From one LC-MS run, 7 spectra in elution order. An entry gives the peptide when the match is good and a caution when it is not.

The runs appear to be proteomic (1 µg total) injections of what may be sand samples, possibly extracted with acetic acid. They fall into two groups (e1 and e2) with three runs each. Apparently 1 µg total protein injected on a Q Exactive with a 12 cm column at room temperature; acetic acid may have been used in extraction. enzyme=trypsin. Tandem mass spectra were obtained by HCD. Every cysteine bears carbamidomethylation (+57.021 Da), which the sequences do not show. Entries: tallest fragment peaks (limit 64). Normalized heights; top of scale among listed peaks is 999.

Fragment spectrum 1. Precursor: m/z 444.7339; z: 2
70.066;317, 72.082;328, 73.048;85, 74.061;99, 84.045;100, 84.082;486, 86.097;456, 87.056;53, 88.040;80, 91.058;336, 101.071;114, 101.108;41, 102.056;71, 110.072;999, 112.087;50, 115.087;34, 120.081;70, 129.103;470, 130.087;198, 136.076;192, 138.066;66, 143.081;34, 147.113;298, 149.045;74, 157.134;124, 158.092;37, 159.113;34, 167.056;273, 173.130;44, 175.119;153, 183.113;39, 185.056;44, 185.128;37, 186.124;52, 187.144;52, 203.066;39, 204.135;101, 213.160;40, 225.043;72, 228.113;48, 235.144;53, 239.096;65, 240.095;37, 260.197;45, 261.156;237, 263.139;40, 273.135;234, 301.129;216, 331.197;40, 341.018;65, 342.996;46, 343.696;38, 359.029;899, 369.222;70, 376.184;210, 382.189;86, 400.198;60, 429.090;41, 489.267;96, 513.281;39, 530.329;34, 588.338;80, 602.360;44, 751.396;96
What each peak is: y1 +K 147.113 | y5 588.338 | y6 +Y 751.396 | b2 +HY 301.129 | y1-H2O 129.103 | y1-NH3 130.087 | a2 273.135 | imm P 70.066 | imm E-H2O 84.045 | imm K-NH3 84.082 | imm K 101.108 | imm E 102.056 | imm H 110.072 | imm Y 136.076
Match: HYPKESK
Probability correct: 25%
Observed mass: 887.453 Da

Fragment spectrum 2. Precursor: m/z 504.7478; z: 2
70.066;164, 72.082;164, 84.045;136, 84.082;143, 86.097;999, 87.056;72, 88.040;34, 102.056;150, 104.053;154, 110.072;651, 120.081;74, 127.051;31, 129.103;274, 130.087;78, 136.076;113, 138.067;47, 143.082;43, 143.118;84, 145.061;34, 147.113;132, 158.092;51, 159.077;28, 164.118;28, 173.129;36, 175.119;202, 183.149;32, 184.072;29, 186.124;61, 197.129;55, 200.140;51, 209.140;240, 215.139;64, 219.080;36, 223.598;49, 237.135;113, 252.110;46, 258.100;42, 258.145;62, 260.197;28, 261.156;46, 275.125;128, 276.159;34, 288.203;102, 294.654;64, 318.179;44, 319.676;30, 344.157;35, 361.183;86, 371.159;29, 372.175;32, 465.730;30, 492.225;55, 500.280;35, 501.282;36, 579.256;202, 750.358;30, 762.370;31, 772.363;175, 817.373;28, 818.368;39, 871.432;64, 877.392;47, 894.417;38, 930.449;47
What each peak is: y1 +R 175.119 | y6 772.363 | y7 +V 871.432 | b2 +HV 237.135 | y1-NH3 158.092 | a2 209.140 | imm V 72.082 | imm E-H2O 84.045 | imm E 102.056 | imm H 110.072 | imm F 120.081 | imm Y 136.076
Match: HVFSEAYR
Probability correct: 45%
Observed mass: 1007.481 Da
Likely also present: HHNGGIGSGISMGER, 3+, precursor 503.57. Ions: b2 275.125 | y3 361.183 | y4 492.225 | y5 579.256 | b9 817.373 | b10 930.449

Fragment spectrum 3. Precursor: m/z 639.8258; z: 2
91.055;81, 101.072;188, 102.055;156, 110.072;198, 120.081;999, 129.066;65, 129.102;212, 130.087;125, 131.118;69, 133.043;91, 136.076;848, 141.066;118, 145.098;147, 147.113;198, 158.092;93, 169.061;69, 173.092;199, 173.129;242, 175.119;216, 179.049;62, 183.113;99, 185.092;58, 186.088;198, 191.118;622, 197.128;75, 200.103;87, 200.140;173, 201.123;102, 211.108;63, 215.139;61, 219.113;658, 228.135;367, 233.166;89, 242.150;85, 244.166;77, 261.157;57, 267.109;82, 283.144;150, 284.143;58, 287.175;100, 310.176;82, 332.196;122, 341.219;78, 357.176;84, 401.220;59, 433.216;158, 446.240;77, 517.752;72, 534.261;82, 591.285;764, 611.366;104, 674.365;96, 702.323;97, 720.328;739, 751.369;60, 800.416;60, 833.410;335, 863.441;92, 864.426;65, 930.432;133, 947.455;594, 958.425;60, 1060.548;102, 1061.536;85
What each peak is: y1 +R 175.119 | y5 433.216 | y6 +T 534.261 | y7 +G 591.285 | y8 +E 720.328 | y9 +L 833.410 | y10 +N 947.455 | y11 +I 1060.548 | b2 +AF 219.113 | b3 +I 332.196 | b4 +N 446.240 | y1-NH3 158.092 | y8-H2O 702.323 | y10-NH3 930.432 | a2 191.118 | int(IN-CO) 200.140 | int(IN) 228.135 | int(INL) 341.219 | int(NLE) 357.176 | imm E 102.055 | imm F 120.081
Match: AFINLEGTGSGGR
Probability correct: 99%
Matched intensity: 56%; Backbone bonds with an ion: 8 of 12; Observed mass: 1277.637 Da

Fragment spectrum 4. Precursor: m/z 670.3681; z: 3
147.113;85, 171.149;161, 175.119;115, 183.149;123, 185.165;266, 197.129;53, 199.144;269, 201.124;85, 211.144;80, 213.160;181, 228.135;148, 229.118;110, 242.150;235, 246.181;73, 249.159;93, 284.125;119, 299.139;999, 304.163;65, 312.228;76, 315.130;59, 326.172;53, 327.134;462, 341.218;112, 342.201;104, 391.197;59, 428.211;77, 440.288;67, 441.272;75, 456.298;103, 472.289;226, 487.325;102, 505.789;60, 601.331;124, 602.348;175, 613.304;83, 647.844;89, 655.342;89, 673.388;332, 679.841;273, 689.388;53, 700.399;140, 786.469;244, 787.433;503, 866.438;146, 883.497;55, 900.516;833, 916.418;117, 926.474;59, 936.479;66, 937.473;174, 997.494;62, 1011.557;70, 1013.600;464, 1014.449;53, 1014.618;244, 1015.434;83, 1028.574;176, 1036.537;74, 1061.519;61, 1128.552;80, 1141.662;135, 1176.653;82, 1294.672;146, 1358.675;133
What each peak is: nothing assigned
Match: no peptide assigned
Observed mass: 2008.082 Da

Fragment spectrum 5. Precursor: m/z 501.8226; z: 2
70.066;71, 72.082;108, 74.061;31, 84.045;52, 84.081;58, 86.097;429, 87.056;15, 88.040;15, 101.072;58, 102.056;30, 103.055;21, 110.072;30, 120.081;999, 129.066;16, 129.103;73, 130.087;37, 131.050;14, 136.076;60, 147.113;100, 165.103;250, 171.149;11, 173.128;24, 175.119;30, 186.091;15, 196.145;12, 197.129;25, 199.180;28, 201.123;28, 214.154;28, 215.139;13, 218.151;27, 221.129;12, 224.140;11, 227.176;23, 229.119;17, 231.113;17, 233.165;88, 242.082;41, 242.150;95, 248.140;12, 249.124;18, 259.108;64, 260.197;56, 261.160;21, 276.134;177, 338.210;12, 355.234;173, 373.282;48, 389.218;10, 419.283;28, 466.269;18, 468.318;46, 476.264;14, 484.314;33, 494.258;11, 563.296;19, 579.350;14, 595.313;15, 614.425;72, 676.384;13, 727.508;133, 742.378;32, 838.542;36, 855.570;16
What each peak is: y1 +K 147.113 | y2 +L 260.197 | y3 +I 373.282 | y5 +IQ 614.425 | y6 +I 727.508 | y7 +Q 855.570 | b2 +FQ 276.134 | b3 +I 389.218 | y1-H2O 129.103 | y1-NH3 130.087 | y4-NH3 484.314 | y7-NH3 838.542 | b2-NH3 259.108 | a2 248.140 | int(II-CO) 199.180 | int(QI-CO) 214.154 | int(II) 227.176 | int(QI) 242.150 | int(QII) 355.234 | int(IIQI) 468.318 | imm Q-NH3 84.045 | imm K-NH3 84.081 | imm L/I 86.097 | imm Q 101.072 | imm F 120.081
Match: FQIIQILK
Probability correct: 90%
Matched intensity: 70%; Backbone bonds with an ion: 6 of 7; Observed mass: 1001.631 Da

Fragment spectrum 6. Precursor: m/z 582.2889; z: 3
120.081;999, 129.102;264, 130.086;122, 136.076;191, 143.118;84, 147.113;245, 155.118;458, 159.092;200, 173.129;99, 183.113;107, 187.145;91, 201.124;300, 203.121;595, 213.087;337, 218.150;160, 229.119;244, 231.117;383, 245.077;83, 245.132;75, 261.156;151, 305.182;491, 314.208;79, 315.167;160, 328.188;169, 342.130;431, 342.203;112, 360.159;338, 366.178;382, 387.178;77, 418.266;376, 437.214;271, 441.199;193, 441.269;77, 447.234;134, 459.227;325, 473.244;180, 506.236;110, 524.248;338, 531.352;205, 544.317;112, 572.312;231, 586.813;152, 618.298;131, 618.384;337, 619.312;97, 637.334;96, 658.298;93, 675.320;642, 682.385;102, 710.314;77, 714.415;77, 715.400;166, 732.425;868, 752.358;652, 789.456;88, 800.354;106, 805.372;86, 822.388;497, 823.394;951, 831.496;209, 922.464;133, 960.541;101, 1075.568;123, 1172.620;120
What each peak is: nothing assigned
Match: no confident match
Observed mass: 1743.845 Da
Some peaks fit a peptide that may have been co-isolated: DLHASLDAVFGGNWNK, 3+, precursor 581.95. Ions: y1 147.113 | b2 229.119 | y2 261.156 | b3 366.178 | b4 437.214 | y3 447.234 | b5 524.248 | y5 618.298 | b6 637.334 | y6 675.320 | b7 752.358 | y7 822.388 | b8 823.394 | b9 922.464

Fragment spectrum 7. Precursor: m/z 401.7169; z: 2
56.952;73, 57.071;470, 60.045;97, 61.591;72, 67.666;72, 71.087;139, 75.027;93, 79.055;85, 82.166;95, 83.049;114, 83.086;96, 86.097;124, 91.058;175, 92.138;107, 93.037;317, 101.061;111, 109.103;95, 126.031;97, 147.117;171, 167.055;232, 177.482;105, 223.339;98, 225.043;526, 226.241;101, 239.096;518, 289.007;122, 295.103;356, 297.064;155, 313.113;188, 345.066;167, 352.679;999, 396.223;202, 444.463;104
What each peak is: nothing assigned
Match: no reliable match
Observed mass: 801.419 Da